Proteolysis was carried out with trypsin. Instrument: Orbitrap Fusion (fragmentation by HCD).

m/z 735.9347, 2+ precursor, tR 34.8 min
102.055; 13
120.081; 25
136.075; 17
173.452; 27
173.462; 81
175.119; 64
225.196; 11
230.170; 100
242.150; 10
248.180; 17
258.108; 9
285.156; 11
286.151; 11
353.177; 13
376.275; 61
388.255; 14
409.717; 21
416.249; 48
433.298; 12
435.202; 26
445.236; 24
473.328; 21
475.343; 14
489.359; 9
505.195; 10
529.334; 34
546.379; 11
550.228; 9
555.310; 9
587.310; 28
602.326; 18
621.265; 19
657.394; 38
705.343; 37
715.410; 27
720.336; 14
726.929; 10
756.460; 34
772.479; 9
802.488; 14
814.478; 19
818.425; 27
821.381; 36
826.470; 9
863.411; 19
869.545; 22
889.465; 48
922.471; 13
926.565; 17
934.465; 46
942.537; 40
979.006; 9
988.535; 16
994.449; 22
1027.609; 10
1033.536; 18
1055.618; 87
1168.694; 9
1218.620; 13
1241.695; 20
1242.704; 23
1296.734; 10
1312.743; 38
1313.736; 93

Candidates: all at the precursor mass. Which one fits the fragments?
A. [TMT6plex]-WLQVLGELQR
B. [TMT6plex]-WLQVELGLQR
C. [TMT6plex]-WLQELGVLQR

[TMT6plex]-WLQVLGELQR, choice A.

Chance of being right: 0.99
Fragment matches:
- y1, 175.12
- y5, 602.33
- y6, 715.41
- y7, 814.48
- y8, 942.54
- b1, 416.25
- b2, 529.33
- b3, 657.39
- b4, 756.46
- b5, 869.55
- b6, 926.57
- b7, 1055.62
- b8, 1168.69
- y2-NH3, 286.15
- a1, 388.26
- a7, 1027.61
- p-H2O++, 726.93
- imm E, 102.06
- cleaved tag, 230.17